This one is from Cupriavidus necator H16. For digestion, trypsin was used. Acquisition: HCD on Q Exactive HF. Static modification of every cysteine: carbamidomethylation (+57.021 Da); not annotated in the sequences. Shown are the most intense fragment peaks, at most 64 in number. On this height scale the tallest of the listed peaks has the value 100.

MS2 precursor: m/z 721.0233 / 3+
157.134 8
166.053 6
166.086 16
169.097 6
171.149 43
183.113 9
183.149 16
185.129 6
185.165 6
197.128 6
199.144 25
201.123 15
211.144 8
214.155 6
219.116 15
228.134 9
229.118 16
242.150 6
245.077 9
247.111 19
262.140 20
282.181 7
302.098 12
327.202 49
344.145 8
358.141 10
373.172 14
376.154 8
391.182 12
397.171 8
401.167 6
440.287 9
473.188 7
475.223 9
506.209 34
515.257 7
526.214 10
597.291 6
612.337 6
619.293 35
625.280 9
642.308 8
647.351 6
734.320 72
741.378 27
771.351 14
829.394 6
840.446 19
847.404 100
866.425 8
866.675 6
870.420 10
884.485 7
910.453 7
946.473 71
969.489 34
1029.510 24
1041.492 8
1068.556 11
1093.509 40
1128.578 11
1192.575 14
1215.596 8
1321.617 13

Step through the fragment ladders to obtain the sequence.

The precursor at m/z 721.0233, charge 3+, has a neutral mass of 2160.048 Da.

y ladder from the C-terminus, baseline water + proton = 19.018:
y2 262.140: +243.122 = a mass that would fit D + K, or R + S
y3 391.182: +129.042 = E
y4 506.209: +115.027 = D
y5 619.293: +113.084 = L/I
y6 734.320: +115.027 = D
y7 847.404: +113.084 = L/I
y8 946.473: +99.069 = V
y9 1093.509: +147.036 = M(+15.99)
y10 1192.575: +99.066 = V
y11 1321.617: +129.042 = E
Last y -> MH+ (whole peptide): 839.44 = a gap (residues unknown)

Here is the b series, read from the N-terminus and starting from a proton (1.007):
b2 199.144: +198.137 = possibly V + V
b3 327.202: +128.058 = Q
b4 440.287: +113.085 = L/I
b6 612.337: +172.050 = a mass that would fit D + G
b7 741.378: +129.041 = E
b8 840.446: +99.068 = V
b9 969.489: +129.043 = E
b10 1068.556: +99.067 = V
b11 1215.596: +147.040 = M(+15.99)

Together the steps give [gap 198.137]QL[gap 172.050]EVEVM[Oxidation]VLDLDE[gap 243.122], with each open stretch written as its mass. Mass does not tell L from I, so L stands for either.

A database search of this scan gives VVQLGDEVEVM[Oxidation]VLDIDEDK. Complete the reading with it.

- VV: calculated 198.137, observed 198.137
- GD: calculated 172.048, observed 172.050
- DK: calculated 243.122, observed 243.122
Its calculated mass is 2160.051 Da, and the precursor gives 2160.048.

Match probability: 99%
Peak assignments:
m/z 171.149: a2
m/z 199.144: b2
m/z 201.123: int(EV-CO)
m/z 214.155: int(QL-CO)
m/z 219.116: int(VM[Oxidation]-CO)
m/z 228.134: int(VQ)
m/z 229.118: int(EV)
m/z 242.150: int(QL)
m/z 245.077: int(DE)
m/z 247.111: int(VM[Oxidation])
m/z 262.140: y2
m/z 302.098: int(GDE)
m/z 327.202: b3
m/z 344.145: int(DEV)
m/z 358.141: int(EVM[Oxidation]-H2O)
m/z 373.172: y3-H2O
m/z 376.154: int(EVM[Oxidation])
m/z 391.182: y3
m/z 401.167: int(GDEV)
m/z 440.287: b4
m/z 473.188: int(DEVE)
m/z 475.223: int(VEVM[Oxidation])
m/z 506.209: y4
m/z 612.337: b6
m/z 619.293: y5
m/z 734.320: y6
m/z 741.378: b7
m/z 829.394: y7-H2O
m/z 840.446: b8
m/z 847.404: y7
m/z 946.473: y8
m/z 969.489: b9
m/z 1029.510: y9-CH4SO
m/z 1068.556: b10
m/z 1093.509: y9
m/z 1128.578: y10-CH4SO
m/z 1192.575: y10
m/z 1215.596: b11
m/z 1321.617: y11